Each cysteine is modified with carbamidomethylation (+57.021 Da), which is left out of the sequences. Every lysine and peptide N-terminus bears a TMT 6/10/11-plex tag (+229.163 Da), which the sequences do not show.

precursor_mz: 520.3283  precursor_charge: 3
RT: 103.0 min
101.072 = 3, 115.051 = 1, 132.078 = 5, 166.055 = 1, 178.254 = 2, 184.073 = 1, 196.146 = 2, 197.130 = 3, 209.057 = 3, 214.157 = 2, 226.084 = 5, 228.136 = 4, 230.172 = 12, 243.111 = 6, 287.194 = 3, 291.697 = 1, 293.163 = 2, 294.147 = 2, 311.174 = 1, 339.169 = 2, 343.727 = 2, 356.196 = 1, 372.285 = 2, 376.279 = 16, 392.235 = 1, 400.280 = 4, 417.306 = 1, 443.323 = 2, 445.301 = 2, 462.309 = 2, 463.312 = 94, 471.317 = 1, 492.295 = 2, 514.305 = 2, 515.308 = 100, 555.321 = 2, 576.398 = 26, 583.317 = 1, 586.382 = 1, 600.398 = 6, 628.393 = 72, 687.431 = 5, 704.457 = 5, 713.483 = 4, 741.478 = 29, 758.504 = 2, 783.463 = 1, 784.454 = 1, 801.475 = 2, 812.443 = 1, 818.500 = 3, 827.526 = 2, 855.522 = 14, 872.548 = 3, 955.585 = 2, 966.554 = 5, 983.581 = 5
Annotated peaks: 376.279 y1; 463.312 y2; 576.398 y3; 704.457 y4; 818.500 y5; 287.194 b1; 400.280 b2; 515.308 b3; 628.393 b4; 741.478 b5; 855.522 b6; 983.581 b7; 445.301 y2-H2O; 687.431 y4-NH3; 343.727 y4-H2O 2+; 801.475 y5-NH3; 966.554 b7-NH3; 372.285 a2; 600.398 a4; 713.483 a5; 827.526 a6; 955.585 a7; 228.136 int. LN; 243.111 int. NQ; 356.196 int. LNQ; 101.072 Q immonium; 230.172 cleaved tag
Top hit: GLDILNQISK (confidence 99%)
Molecular formula: C64[13C]8H125N15[15N]2O20; Precursor mass error: +8.6 ppm; Intensity explained: 88%; Backbone bonds with an ion: 9 of 9; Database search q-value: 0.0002; Source protein: PilT protein domain protein (Dhaf_0393, B8G1T7); Location: 228-237; Taxon: Desulfitobacterium hafniense; Residues the ladder does not order: none

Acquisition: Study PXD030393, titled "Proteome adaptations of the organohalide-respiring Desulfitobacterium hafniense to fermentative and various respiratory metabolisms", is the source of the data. The sample analysed here came from Desulfitobacterium hafniense DCB-2. Conditions of this sample: strain: DCB-2; material: cells; extract: OFF-Gel peptide fraction; fraction: 07. The peptides come from proteins digested with trypsin. The measurements used Orbitrap Fusion Lumos as the mass spectrometer and HCD for fragmentation.